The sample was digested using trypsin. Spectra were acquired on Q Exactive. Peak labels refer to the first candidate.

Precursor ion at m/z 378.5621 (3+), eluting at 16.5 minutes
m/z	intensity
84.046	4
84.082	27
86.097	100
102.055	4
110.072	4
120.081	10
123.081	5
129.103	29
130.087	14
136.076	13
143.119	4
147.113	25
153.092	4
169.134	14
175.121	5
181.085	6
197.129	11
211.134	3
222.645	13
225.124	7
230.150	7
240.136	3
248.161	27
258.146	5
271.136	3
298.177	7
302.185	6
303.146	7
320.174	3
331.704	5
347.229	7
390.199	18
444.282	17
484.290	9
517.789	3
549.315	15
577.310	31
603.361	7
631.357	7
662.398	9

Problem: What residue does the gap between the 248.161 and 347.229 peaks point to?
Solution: The spacing comes out at 99.068. That corresponds to valine (V), residue mass 99.068.

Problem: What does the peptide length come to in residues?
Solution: 10 residues in total.

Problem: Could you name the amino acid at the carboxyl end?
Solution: K, lysine.

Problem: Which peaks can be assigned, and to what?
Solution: 84.082 is immonium K-NH3; 86.097 is immonium L/I; 129.103 is y1-H2O+; 130.087 is y1-NH3+; 136.076 is immonium Y; 147.113 is y1+; 169.134 is internal PV-CO; 197.129 is internal PV; 222.645 is y4++; 230.150 is y2-H2O+; 240.136 is internal ISG-H2O; 248.161 is y2+; 258.146 is internal ISG; 298.177 is internal PVT; 303.146 is b2-NH3+; 320.174 is b2+; 347.229 is y3+; 444.282 is y4+; 549.315 is a5+; 577.310 is b5+

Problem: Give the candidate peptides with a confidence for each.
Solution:
1) YRISGIPVTK, confident

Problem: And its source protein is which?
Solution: Inosine-5'-monophosphate dehydrogenase (guaB, A0A0K2G9X3), residues 117 to 126.

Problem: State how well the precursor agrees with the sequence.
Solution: By calculation the m/z is 378.5608, which means an error of +3.5 ppm.

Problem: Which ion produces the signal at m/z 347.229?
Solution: The m/z 347.229 peak is y3+, meaning the last 3 residues (VTK), charge 1+.